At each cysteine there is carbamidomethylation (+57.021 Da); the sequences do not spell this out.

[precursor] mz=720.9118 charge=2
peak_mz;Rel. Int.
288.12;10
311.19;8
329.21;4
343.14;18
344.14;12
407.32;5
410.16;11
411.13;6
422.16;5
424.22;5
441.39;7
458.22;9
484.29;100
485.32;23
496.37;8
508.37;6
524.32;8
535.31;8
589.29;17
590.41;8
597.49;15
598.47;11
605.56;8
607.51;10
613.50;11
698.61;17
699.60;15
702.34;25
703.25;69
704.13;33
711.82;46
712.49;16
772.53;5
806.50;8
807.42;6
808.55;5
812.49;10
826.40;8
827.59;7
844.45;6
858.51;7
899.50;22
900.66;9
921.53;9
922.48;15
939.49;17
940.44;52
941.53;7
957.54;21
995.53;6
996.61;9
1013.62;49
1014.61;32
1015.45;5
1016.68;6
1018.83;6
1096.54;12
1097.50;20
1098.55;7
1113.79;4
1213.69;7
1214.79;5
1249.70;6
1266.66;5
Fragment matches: b4 484.29, y8-NH3 940.44, p-H2O++ 711.82, b4 iso1 485.32, y8 957.54, y8-H2O 939.49, b8 922.48, b5 597.49, y7-H2O 826.40, y8-NH3 iso1 941.53, y7 844.45, b11-NH3 1249.70, a9 995.53, b11 1266.66
Best hit: (+26.02)-SLKELIPDTSRR
Assignment confidence: 85%
Modified residues: an acetaldehyde adduct on the N-terminus
Mass error: -0.4 ppm
Share of listed intensity explained: 35%
Bond coverage: 4 of 11
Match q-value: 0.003
Source protein: Nuclear cap-binding protein subunit 3 (NCBP3, Q53F19)
Position in protein: 55-66
Organism: Homo sapiens
Order not fixed by the main ion series: S1-E4, I6-D8, T9-R11

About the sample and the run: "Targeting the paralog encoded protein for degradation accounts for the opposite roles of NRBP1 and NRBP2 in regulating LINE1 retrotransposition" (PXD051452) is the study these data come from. Sampled organism(s): Homo sapiens. Sample details: strain: MCF-7; material: cells; extract: immunoprecipitate, in-gel trypsin digest. Enzymatic digestion was performed using trypsin. Fragment masses are of low resolution, good to about 0.5 m/z.